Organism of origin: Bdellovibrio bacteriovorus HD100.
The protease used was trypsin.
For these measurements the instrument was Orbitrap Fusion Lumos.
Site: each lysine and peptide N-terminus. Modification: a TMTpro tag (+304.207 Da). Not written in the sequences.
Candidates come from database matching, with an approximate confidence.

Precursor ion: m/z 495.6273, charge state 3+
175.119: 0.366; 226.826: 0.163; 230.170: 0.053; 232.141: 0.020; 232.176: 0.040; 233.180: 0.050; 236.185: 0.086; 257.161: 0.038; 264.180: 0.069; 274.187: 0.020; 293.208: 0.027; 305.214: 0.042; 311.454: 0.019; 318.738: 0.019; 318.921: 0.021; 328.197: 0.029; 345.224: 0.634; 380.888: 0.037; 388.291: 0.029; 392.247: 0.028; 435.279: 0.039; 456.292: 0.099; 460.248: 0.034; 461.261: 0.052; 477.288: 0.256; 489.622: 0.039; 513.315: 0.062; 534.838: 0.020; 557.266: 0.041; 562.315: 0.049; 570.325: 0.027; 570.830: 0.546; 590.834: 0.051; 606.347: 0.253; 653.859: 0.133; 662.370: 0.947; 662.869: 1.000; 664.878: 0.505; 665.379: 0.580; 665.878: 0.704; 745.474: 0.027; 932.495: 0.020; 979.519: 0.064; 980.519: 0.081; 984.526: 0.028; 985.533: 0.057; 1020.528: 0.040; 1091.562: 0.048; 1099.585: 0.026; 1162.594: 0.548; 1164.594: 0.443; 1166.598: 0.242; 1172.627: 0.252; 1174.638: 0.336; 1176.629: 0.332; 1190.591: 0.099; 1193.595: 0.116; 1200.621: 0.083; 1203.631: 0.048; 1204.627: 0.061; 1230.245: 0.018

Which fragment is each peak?
y1 (175.119) | y2 (274.187) | y3 (345.224) | y4 (460.248) | b1 (392.247) | b3^2 (456.292) | b4^2 (513.315) | b5^2 (570.830) | b6^2 (606.347) | y2-17 (257.161) | y3-17 (328.197) | y5-17 (557.266) | b5-17^2 (562.315) | precursor-18^3 (489.622) | whole tag (305.214)

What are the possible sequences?
1) SSKNDAVR	almost certain

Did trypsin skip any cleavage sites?
The sequence shows 1: after K3.

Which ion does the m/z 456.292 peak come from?
At m/z 456.292: b3^2, corresponding to the first 3 residues (SSK), charge 2+.